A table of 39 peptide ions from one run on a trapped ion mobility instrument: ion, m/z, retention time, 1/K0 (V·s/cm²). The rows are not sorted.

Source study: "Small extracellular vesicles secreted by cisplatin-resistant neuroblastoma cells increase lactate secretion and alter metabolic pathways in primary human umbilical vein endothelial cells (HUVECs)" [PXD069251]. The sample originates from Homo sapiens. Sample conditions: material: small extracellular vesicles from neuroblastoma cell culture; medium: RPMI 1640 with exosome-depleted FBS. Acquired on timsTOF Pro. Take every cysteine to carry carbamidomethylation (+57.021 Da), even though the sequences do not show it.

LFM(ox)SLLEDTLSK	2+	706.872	44.6	0.994
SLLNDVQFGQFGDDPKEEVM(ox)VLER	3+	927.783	46.5	0.989
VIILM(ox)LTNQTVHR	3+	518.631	31.3	0.802
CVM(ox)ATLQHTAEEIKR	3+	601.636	19.5	0.860
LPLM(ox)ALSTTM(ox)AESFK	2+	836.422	36.2	1.069
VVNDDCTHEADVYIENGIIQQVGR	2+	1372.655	38.0	1.336
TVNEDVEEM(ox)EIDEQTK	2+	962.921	22.0	1.105
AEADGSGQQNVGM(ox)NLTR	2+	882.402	14.7	1.043
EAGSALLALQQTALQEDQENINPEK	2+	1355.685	44.2	1.348
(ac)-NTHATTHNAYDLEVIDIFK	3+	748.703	44.2	0.975
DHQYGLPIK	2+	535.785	21.6	0.837
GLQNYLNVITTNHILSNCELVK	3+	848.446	47.9	0.959
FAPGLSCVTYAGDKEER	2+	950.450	25.5	1.232
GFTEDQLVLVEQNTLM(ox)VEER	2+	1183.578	46.6	1.256
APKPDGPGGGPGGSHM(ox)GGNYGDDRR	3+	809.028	9.4	0.899
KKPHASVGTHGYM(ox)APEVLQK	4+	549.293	12.7	0.896
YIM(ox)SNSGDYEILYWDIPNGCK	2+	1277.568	47.2	1.272
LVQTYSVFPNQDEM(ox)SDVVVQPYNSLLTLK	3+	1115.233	52.4	1.083
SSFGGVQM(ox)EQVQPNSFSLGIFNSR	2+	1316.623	46.4	1.312
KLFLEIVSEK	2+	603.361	32.9	0.936
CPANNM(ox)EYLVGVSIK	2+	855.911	32.3	1.093
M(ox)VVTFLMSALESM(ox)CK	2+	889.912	49.7	1.168
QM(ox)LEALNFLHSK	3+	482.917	33.3	0.791
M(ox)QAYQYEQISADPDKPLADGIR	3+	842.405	31.2	1.030
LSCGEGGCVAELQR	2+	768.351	20.3	1.010
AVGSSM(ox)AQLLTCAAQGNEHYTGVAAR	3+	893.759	28.6	1.065
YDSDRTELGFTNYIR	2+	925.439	33.4	1.108
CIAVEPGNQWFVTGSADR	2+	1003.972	38.8	1.150
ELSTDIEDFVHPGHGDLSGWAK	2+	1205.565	41.4	1.302
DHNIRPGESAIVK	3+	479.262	12.9	0.782
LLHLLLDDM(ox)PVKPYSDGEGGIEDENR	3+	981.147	37.0	0.995
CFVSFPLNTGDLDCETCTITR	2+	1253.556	47.2	1.285
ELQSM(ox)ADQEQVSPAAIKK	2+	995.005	17.8	1.178
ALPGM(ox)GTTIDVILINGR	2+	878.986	43.8	1.104
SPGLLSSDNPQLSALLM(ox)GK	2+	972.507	46.7	1.141
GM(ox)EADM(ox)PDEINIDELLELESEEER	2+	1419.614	51.8	1.348
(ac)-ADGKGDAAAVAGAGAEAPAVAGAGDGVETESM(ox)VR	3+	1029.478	31.2	1.273
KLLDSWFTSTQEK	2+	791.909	33.9	1.060
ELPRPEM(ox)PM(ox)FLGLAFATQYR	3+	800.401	46.1	0.941